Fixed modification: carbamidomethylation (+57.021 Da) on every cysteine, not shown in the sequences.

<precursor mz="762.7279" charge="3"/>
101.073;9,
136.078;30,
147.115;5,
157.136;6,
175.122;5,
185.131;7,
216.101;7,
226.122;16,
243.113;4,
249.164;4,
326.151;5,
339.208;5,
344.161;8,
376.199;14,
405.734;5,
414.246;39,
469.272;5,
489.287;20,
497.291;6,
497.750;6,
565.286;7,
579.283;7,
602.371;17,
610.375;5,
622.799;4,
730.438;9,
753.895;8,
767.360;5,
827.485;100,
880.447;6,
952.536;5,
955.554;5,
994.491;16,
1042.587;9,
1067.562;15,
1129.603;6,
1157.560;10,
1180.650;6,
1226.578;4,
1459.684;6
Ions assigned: 175.122 y1 +R, 376.199 y3 +SN, 489.287 y4 +L, 602.371 y5 +I, 730.438 y6 +Q, 827.485 y7 +P, 414.246 y7²⁺, 955.554 y8 +Q, 1042.587 y9 +S, 1129.603 y10 +S, 185.131 b2 +LA, 767.360 b7, 880.447 b8 +L, 994.491 b9 +N, 497.750 b9²⁺, 1157.560 b10 +Y, 579.283 b10²⁺, 622.799 b11²⁺ +S, 1459.684 b13 +SQ, 405.734 y7-NH3²⁺, 469.272 y8-H2O²⁺, 1226.578 b11-H2O, 157.136 a2, 216.101 int. SQ, 226.122 int. QP, 339.208 int. PQI, 101.073 immonium Q, 136.078 immonium Y
Putative IDs:
  LAGLCHDLNYSSQPQILSNR (99%)
Modifications: only the fixed ones
Mass error: +17.3 ppm
Residues the ladder does not order: L1-A2, G3-D7, S18-N19

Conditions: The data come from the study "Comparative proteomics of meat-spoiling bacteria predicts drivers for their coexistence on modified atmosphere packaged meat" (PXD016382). Experimental condition: material: bacterial cells; medium: meat simulation medium; time: exponential growth phase. Digest: trypsin. These are HCD spectra acquired on Q Exactive HF-X.